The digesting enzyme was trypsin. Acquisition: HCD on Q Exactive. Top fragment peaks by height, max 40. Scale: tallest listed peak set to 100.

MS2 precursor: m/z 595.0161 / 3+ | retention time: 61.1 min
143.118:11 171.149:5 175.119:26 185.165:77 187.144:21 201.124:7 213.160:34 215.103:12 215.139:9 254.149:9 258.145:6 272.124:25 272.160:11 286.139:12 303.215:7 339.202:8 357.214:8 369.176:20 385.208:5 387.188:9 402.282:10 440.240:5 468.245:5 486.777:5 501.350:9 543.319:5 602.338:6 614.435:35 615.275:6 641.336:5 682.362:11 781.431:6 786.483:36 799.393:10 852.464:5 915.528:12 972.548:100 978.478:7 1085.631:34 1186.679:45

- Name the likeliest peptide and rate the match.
  LVVDGITLGEGDLVVKR
Estimated confidence: high, 99%
Alternative assignments: none close

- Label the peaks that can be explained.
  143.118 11 ?
171.149 5 ?
175.119 26 y1
185.165 77 a2
187.144 21 int(IT-CO)
201.124 7 ?
213.160 34 b2
215.103 12 int(VD)
215.139 9 int(IT)
254.149 9 int(GIT-H2O)
258.145 6 ?
272.124 25 int(VDG)
272.160 11 int(GIT)
286.139 12 int(DGI)
303.215 7 y2
339.202 8 ?
357.214 8 ?
369.176 20 ?
385.208 5 int(VDGI)
387.188 9 int(DGIT)
402.282 10 y3
440.240 5 ?
468.245 5 ?
486.777 5 y9 2+
501.350 9 y4
543.319 5 y10 2+
602.338 6 ?
614.435 35 y5
615.275 6 ?
641.336 5 ?
682.362 11 ?
781.431 6 ?
786.483 36 y7
799.393 10 ?
852.464 5 ?
915.528 12 y8
972.548 100 y9
978.478 7 ?
1085.631 34 y10
1186.679 45 y11

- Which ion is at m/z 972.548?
  At m/z 972.548 the ion is y9, which denotes the last 9 residues (GEGDLVVKR), charge 1+.

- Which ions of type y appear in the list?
  y1, y2, y3, y4, y5, y7, y8, y9, y10 and y11.

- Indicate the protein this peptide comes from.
  Isoleucine--tRNA ligase, cytoplasmic (MMYC01_202023, A0A175WCW8), residues 930 to 946.